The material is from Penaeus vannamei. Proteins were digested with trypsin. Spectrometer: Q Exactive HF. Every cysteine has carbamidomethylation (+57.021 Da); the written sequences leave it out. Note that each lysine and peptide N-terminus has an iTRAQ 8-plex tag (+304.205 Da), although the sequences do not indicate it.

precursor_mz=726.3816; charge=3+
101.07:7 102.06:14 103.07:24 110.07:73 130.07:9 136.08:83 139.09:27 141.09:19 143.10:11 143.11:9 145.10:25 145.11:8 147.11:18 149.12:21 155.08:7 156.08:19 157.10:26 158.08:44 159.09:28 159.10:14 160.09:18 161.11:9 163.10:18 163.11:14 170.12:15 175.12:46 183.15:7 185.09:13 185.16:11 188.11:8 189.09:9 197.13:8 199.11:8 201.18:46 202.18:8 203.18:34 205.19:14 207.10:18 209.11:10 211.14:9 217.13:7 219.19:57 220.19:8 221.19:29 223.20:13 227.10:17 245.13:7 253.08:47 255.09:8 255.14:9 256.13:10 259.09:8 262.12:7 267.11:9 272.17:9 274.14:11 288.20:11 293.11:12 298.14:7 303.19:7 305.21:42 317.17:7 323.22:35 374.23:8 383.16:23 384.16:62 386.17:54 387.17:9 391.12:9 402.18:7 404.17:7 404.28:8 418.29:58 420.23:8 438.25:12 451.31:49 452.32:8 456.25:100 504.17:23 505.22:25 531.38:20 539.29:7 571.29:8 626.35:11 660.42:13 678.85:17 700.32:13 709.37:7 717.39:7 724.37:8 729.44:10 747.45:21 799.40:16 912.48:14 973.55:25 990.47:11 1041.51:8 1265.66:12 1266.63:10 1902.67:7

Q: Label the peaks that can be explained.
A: 102.06 Imm-E, 136.08 Imm-Y, 175.12 y1, 255.14 y2-NH3, 272.17 y2, 418.29 b1, 438.25 y4-H2O, 456.25 y4, 531.38 b2, 571.29 y5, 660.42 b3, 700.32 y6, 729.44 b4-H2O, 747.45 b4, 799.40 y7, 912.48 y8, 973.55 b6, 1041.51 y9, 1265.66 b8

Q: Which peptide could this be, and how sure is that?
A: LLESPEYELVEDPSPR
Probability: 0.99

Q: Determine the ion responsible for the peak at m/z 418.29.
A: m/z 418.29 is b1: the first residue (L), charge 1+.

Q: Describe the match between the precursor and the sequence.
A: The calculated value is m/z 726.3808, and the resulting error is +1.1 ppm.

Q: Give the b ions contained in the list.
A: b1, b2, b3, b4, b6 and b8.

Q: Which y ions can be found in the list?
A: y1, y2, y4, y5, y6, y7, y8 and y9.